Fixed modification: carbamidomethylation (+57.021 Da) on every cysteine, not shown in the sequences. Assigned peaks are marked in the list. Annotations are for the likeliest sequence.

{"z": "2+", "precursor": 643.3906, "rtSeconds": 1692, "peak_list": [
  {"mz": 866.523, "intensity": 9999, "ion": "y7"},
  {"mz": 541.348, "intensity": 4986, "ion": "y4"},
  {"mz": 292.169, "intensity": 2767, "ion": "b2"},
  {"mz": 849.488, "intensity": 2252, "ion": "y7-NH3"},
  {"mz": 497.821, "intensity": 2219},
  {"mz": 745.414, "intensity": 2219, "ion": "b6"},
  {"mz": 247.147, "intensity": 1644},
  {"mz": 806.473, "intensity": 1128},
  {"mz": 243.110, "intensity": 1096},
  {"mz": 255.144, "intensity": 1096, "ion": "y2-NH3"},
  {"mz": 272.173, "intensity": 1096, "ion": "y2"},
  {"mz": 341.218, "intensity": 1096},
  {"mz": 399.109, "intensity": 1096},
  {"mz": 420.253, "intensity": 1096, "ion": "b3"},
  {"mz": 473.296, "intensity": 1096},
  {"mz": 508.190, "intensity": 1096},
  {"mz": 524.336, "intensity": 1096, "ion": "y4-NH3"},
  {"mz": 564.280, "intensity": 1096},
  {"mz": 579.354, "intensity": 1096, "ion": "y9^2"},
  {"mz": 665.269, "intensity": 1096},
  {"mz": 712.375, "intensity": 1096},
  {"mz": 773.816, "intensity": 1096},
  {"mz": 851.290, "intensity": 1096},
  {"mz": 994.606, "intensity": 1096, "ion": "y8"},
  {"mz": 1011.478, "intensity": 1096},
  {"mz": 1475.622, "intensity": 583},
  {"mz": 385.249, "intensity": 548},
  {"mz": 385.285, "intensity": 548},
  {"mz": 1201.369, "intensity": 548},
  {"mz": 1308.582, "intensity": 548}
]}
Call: KYKPLDLRPR, high, 99%
Mods: none
Calculated monoisotopic mass: 1284.7666 Da
Precursor error: +0.0 ppm
Explained intensity: 59%

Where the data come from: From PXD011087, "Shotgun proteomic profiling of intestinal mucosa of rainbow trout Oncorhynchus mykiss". Sample origin: Oncorhynchus mykiss. Recorded for this sample: material: posterior intestinal mucosa; treatment: Yersinia ruckeri biotype 1 (CSF007-82) bath exposure; time: 3 days post exposure; extract: FASP tryptic digest. Proteins were digested with trypsin. Spectra from TripleTOF 5600.